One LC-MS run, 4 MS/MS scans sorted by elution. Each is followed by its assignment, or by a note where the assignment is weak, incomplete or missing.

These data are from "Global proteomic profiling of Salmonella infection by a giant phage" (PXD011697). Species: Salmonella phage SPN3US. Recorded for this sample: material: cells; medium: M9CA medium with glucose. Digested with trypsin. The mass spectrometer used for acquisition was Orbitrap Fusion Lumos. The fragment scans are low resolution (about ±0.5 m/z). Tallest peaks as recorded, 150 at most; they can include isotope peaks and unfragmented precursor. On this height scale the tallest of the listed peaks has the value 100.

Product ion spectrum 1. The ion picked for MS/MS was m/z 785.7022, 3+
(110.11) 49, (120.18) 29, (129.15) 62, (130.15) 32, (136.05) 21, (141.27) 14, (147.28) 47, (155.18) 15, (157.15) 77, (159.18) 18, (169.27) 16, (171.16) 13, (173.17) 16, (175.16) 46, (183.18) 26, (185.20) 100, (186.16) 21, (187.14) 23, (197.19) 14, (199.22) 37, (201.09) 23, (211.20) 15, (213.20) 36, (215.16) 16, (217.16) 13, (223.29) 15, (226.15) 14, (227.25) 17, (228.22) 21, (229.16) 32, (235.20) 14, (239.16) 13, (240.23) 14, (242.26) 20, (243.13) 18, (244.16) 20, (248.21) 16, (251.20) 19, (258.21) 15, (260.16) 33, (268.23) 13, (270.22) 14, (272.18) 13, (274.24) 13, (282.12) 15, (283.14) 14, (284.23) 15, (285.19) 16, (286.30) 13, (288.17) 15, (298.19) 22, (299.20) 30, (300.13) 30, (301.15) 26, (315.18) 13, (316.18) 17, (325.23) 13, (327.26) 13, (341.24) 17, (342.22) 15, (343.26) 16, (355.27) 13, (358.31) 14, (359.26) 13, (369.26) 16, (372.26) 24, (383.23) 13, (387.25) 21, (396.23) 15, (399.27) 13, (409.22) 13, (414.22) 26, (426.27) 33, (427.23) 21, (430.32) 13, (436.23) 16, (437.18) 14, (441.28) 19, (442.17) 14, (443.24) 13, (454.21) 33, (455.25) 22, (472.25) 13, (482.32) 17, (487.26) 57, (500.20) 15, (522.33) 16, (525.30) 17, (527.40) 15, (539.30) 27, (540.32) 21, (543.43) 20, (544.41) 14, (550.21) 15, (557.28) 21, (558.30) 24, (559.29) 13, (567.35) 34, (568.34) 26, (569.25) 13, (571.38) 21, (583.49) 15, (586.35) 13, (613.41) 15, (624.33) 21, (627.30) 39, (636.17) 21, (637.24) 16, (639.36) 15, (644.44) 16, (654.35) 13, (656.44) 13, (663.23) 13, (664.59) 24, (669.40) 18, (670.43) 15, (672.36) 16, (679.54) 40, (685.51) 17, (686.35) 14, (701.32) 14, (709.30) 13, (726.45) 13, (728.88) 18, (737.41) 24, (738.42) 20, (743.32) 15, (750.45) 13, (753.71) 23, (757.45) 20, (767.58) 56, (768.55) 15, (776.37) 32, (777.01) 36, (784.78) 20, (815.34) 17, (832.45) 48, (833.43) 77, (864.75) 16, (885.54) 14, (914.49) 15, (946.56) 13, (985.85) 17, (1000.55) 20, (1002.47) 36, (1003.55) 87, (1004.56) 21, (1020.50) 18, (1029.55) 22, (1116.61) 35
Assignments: no ion series assigned
Interpretation: no peptide assigned

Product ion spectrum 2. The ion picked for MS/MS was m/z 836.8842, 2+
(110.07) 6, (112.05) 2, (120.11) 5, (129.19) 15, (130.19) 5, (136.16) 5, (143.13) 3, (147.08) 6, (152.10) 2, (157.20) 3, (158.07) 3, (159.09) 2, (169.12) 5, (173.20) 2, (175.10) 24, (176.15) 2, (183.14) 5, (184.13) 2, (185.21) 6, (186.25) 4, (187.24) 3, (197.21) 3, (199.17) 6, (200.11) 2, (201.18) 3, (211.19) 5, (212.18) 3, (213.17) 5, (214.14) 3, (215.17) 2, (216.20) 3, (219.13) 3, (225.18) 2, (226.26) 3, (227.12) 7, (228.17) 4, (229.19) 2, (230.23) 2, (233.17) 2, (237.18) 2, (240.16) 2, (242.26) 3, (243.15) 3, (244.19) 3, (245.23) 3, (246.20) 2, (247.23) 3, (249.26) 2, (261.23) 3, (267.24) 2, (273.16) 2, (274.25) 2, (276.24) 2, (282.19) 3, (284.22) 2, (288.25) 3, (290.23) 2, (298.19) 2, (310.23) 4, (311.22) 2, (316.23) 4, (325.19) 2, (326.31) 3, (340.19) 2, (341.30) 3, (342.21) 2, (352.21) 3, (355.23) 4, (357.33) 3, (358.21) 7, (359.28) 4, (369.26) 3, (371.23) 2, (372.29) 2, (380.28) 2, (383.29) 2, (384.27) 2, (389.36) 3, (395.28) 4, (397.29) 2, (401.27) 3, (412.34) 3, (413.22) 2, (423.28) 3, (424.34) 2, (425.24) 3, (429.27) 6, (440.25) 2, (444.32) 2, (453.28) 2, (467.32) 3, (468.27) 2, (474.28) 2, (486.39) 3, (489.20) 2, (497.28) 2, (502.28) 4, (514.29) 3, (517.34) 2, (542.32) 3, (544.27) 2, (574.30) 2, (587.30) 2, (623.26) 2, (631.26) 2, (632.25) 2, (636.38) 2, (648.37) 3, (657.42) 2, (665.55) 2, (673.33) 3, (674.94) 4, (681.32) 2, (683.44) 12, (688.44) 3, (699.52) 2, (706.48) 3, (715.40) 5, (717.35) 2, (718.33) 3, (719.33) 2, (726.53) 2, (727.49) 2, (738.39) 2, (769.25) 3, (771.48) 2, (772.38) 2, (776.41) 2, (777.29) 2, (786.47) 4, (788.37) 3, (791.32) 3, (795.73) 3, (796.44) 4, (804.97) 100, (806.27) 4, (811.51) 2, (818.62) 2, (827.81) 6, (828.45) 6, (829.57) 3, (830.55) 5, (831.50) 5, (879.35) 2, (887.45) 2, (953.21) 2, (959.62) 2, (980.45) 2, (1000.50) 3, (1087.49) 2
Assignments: no ion series assigned
Interpretation: no reliable match

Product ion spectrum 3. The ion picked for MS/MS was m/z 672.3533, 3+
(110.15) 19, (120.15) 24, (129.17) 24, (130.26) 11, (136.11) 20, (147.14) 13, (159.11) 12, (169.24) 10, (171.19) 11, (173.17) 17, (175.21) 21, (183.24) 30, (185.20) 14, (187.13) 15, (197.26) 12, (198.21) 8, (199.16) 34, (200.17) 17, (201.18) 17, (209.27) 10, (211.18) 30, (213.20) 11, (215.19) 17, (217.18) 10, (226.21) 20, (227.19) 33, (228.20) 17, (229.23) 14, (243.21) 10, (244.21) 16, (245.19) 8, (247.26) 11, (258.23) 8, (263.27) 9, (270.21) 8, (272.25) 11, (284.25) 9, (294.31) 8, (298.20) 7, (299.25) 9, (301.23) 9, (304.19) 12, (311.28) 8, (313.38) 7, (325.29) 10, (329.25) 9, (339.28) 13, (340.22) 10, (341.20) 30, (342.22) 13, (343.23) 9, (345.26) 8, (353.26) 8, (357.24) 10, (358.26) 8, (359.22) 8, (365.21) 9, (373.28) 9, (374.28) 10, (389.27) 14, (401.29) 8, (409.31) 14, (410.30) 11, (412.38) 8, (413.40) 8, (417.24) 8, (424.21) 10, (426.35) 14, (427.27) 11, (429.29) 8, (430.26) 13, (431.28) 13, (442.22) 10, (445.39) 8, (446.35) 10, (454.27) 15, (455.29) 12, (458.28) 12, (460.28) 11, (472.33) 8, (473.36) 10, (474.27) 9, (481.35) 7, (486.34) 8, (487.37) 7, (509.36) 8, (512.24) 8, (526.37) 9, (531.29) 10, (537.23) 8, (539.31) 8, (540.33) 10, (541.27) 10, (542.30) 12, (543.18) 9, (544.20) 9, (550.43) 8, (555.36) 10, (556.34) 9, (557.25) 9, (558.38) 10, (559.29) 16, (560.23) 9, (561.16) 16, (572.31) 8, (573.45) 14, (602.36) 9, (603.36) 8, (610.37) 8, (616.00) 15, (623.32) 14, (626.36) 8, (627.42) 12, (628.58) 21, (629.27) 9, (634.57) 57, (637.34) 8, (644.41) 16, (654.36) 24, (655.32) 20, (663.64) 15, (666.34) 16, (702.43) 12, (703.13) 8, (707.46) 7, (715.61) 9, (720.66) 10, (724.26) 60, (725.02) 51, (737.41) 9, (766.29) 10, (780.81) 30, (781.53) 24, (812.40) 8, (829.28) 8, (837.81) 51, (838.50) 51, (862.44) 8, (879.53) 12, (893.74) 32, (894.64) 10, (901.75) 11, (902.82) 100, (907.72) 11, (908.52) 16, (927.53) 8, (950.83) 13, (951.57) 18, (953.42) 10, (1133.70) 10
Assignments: no ion series assigned
Interpretation: unknown

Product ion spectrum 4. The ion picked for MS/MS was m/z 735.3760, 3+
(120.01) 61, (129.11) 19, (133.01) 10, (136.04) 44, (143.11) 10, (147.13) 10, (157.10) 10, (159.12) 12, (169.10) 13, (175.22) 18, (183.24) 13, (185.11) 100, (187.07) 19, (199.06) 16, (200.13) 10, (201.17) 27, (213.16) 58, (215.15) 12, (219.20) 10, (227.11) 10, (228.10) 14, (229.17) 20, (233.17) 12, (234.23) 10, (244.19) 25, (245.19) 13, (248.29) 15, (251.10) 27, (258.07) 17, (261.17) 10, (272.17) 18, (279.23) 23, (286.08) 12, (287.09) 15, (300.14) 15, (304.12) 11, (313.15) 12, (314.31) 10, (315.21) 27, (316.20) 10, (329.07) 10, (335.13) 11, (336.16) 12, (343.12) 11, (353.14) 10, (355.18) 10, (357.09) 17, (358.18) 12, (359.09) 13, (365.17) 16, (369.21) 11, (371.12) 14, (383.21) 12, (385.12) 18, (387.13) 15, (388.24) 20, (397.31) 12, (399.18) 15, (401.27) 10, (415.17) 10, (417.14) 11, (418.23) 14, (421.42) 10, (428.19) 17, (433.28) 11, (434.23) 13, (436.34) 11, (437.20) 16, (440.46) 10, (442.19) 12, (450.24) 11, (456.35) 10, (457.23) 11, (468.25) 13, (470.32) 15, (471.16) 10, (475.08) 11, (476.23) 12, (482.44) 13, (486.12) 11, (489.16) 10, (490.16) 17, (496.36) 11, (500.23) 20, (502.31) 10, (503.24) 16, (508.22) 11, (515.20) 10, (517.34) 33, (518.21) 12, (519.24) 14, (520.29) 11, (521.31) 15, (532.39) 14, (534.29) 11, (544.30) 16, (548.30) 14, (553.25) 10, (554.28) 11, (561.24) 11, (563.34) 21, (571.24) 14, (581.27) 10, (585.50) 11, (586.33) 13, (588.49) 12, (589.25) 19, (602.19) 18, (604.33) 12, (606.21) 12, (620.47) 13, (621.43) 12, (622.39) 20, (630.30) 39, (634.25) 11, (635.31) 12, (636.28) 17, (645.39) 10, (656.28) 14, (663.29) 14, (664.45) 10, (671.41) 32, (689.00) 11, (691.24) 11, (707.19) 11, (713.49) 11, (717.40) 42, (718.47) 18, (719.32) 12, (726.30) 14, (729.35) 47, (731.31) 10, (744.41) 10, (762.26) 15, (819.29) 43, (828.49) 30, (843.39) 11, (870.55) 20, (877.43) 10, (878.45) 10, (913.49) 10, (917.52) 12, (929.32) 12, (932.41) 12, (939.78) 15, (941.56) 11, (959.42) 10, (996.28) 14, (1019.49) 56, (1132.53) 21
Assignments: no ion series assigned
Interpretation: none found